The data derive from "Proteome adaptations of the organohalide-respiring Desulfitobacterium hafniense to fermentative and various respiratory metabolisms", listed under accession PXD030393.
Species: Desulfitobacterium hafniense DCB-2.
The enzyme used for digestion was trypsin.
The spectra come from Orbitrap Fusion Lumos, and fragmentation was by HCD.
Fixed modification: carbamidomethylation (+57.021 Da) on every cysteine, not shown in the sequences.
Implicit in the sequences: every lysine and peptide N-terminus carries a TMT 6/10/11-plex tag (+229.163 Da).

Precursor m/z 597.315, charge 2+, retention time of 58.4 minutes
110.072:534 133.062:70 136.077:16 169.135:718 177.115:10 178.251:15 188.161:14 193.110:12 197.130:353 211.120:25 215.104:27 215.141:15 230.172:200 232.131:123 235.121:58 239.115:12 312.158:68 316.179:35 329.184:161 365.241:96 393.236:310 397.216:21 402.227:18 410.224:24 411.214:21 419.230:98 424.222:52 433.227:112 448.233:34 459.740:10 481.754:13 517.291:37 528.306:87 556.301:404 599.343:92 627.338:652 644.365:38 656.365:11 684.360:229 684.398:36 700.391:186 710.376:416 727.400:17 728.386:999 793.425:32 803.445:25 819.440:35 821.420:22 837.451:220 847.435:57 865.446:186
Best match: YYATHPVN
Assignment confidence: 99%
Formula: C53[13C]4H81N12[15N]O15 | Calculated monoisotopic mass: 1192.6080 Da | Intensity explained: 89% | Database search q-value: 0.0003 | Source protein: Alanine--glyoxylate transaminase (Dhaf_4850, B8G0A9) | Position in protein: 243-250 | Taxon: Desulfitobacterium hafniense | Termini: one end was not made by the enzyme | Stretches of unproven order: none
Assigned peaks: 133.062 is y1, 232.131 is y2, 329.184 is y3, 393.236 is b1, 556.301 is b2, 627.338 is b3, 728.386 is b4, 865.446 is b5, 433.227 is b5^2, 481.754 is b6^2, 215.104 is y2-NH3, 312.158 is y3-NH3, 448.233 is y4-H2O, 710.376 is b4-H2O, 847.435 is b5-H2O, 424.222 is b5-H2O^2, 365.241 is a1, 528.306 is a2, 599.343 is a3, 700.391 is a4, 837.451 is a5, 169.135 is internal-PV-CO, 197.130 is internal-PV, 211.120 is internal-TH-CO, 235.121 is internal-HP, 239.115 is internal-TH, 110.072 is imm H, 136.077 is imm Y, 230.172 is tag ion